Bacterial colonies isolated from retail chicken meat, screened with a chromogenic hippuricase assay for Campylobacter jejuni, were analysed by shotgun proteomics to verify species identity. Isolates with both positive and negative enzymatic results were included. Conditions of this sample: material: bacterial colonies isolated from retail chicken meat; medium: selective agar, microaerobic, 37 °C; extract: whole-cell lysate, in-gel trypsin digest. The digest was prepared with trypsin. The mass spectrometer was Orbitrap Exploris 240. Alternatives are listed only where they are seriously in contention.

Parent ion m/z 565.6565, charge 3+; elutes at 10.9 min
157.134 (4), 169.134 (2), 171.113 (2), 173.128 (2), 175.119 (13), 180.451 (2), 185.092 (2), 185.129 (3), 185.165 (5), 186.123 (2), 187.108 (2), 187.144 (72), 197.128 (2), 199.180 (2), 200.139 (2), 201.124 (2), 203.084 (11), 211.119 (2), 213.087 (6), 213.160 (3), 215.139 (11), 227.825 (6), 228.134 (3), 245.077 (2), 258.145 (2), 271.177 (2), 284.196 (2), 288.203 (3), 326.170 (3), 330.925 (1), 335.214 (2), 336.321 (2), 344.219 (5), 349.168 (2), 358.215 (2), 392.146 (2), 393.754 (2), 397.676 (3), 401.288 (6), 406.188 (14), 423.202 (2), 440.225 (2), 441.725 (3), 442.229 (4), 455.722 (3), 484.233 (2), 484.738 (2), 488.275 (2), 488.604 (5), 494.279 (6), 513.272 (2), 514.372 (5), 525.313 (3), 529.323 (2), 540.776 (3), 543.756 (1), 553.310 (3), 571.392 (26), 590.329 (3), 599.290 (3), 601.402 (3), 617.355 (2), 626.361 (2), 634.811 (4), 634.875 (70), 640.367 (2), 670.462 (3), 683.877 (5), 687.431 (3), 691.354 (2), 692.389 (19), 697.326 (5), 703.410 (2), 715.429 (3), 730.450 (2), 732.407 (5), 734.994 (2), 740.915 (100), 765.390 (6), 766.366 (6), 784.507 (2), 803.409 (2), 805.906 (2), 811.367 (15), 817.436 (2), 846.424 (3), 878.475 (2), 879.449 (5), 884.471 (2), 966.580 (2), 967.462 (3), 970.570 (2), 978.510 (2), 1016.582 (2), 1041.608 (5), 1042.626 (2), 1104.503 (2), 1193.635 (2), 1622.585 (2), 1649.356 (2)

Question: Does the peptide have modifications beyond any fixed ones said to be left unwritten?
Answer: No modifications to list.

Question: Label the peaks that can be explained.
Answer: 175.119 y(1) +R | 288.203 y(2) +L | 401.288 y(3) +L | 514.372 y(4) +L | 571.392 y(5) +G | 670.462 y(6) +V | 784.507 y(7) +N | 970.570 y(9) +GE | 1041.608 y(10) +A | 634.875 y(12)²⁺ +AR | 692.389 y(13)²⁺ +D | 740.915 y(14)²⁺ +P | 494.279 y(14)³⁺ | 215.139 b(2) +TL | 271.177 y(2)-NH3 | 626.361 y(12)-NH3²⁺ | 683.877 y(13)-NH3²⁺ | 732.407 y(14)-NH3²⁺ | 197.128 b(2)-H2O | 765.390 b(8)-NH3 | 187.144 a(2) | 284.196 a(3) | 171.113 internal-GL | 185.092 internal-PD-CO | 213.087 internal-PD | 326.170 internal-LPD | 440.225 internal-PDAR

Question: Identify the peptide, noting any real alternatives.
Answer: TLPDARAGENVGLLLR
Est. probability: 0.99